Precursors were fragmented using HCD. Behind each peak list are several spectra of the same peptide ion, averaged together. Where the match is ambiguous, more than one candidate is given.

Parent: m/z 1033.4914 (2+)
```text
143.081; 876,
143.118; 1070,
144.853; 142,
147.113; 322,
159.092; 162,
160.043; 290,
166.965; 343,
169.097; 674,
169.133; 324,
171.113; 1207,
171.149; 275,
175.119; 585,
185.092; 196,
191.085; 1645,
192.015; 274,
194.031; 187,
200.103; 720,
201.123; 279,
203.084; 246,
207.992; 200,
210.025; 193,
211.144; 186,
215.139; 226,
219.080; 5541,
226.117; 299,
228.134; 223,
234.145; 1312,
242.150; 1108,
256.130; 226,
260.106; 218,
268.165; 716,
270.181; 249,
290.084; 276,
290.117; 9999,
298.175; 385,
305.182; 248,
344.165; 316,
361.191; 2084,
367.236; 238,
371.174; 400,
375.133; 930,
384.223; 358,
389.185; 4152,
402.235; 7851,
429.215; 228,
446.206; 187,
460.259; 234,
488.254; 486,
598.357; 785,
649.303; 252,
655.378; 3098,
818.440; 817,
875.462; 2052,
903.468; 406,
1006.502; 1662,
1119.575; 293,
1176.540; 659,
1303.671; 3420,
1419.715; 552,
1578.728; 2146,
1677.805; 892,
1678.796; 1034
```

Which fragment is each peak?
147.113 → y1
234.145 → y2
305.182 → y3
402.235 → y4
598.357 → y6
655.378 → y7
818.440 → y8
875.462 → y9
1006.502 → y10
1303.671 → y13
1578.728 → y16
1677.805 → y17
219.080 → b2
290.117 → b3
389.185 → b4
488.254 → b5
384.223 → y4-18
371.174 → b4-18
191.085 → a2
361.191 → a4
460.259 → a5
143.118 → internal AV-28
169.097 → internal PA
171.113 → internal AV
185.092 → internal PS
201.123 → internal SI
203.084 → internal MA
256.130 → internal PAS
260.106 → internal VGC
268.165 → internal VPA
270.181 → internal AVV
298.175 → internal PSI
375.133 → internal VGCD
429.215 → internal PSIM
649.303 → internal PSIMGY
1678.796 → y17 M+1

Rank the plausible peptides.
1. SMAVVGCDPSIMGYGPVPASK (99%)

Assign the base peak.
It is b3 at m/z 290.117: the first 3 residues (SMA), charge 1+.

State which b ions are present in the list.
b2, b3, b4 and b5.

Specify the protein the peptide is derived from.
3-ketoacyl-CoA thiolase FadA (fadA, P21151), residues 269 to 289.